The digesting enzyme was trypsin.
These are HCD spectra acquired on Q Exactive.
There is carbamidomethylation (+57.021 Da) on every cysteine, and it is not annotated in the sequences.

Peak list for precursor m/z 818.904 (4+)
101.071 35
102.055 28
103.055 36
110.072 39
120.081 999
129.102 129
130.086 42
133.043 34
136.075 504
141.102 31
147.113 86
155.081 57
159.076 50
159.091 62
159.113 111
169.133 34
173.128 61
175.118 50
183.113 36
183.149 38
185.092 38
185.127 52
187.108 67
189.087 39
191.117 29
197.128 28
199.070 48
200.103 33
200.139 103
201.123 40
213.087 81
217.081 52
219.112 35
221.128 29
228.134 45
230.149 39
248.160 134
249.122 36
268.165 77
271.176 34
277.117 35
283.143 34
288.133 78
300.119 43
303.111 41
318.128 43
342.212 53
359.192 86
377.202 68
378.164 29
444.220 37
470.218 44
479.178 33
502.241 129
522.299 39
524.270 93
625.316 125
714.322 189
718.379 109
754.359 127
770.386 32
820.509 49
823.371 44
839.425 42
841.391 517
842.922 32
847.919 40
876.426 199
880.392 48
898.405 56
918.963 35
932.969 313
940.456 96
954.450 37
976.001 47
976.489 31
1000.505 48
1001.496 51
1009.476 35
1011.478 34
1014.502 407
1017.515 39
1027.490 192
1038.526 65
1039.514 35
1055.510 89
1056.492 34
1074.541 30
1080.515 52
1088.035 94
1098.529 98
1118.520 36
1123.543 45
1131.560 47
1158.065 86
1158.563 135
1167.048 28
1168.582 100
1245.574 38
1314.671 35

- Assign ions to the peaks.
  147.113 is y1+ +K | 248.160 is y2+ +T | 377.202 is y3+ +E | 524.270 is y4+ +F | 625.316 is y5+ +T | 754.359 is y6+ +E | 841.391 is y7+ +S | 940.456 is y8+ +V | 1027.490 is y9+ +S | 1131.560 is y19++ | 200.139 is b2+ +KA | 271.176 is b3+ +A | 342.212 is b4+ +A | 502.241 is b5+ +C | 714.322 is b7+ +PD | 898.405 is b9+ +PS | 1011.478 is b10+ +L | 1098.529 is b11+ +S | 770.386 is b14++ +VWR | 876.426 is b16++ +PD | 932.969 is b17++ +I | 1014.502 is b18++ +Y | 1088.035 is b19++ +F | 1123.543 is b20++ +A | 129.102 is y1-H2O+ | 130.086 is y1-NH3+ | 230.149 is y2-H2O+ | 359.192 is y3-H2O+ | 823.371 is y7-H2O+ | 1009.476 is y9-H2O+ | 183.113 is b2-NH3+ | 880.392 is b9-H2O+ | 1080.515 is b11-H2O+ | 1158.065 is b21-H2O++ | 1158.563 is b21-NH3++ | 159.076 is int. AS | 159.113 is int. SV-CO | 173.128 is int. SL-CO | 185.092 is int. PS | 187.108 is int. SV | 189.087 is int. SE-CO | 191.117 is int. FA-CO | 199.070 is int. SE-H2O | 201.123 is int. SL | 213.087 is int. PD | 217.081 is int. SE | 219.112 is int. FA | 221.128 is int. TF-CO | 249.122 is int. TF | 277.117 is int. FE | 300.119 is int. DPS | 303.111 is int. AAC | 318.128 is int. SET | 378.164 is int. ETF | 102.055 is imm. E | 120.081 is imm. F | 133.043 is imm. C(cam) | 136.075 is imm. Y | 159.091 is imm. W

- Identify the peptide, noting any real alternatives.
  KAAACPDPSLSVWRPDIYFASVSETFETK
Reliability: 0.99
Other possibilities: -